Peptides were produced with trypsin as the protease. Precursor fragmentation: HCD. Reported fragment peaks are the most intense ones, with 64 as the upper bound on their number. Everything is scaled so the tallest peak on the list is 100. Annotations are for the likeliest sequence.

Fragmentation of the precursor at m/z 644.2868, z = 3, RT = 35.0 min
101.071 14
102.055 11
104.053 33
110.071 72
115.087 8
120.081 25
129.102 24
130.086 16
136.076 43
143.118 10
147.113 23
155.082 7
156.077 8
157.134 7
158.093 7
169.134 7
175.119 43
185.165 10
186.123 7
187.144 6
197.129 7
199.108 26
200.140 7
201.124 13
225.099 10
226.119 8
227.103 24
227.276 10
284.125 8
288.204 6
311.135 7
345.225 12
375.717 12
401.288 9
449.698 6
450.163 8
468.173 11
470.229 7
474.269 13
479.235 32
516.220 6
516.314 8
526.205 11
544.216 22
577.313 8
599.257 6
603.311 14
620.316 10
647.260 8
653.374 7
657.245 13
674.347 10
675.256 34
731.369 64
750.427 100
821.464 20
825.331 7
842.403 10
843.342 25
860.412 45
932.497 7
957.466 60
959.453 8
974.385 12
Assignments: y1 +R at 175.119, y2 +I at 288.204, y3 +G at 345.225, y4 +E at 474.269, y5 +E at 603.311, y6 +A at 674.347, y7 +G at 731.369, y8 +E at 860.412, y9 +P at 957.466, y9 2+ at 479.235, b4 at 544.216, b5 +M at 675.256, b7 +PA at 843.342, b8 +M at 974.385, y1-NH3 at 158.093, y8-H2O at 842.403, y9-H2O 2+ at 470.229, b4-H2O at 526.205, b5-H2O at 657.245, b7-H2O at 825.331, a1 at 102.055, a4 at 516.220, a5 at 647.260, int PE-CO at 199.108, int PE at 227.103, int PEG at 284.125, imm. M at 104.053, imm. H at 110.071, imm. Y at 136.076
Putative peptide: ENYHMPAMPEGAEEGIR
Reliability: confident
Elemental formula: C81H123N23O28S2 | Calculated mass: 1929.8349 Da | Mass error: +1.9 ppm | Share of listed intensity explained: 60% | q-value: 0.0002 | Specificity: one end was not made by the enzyme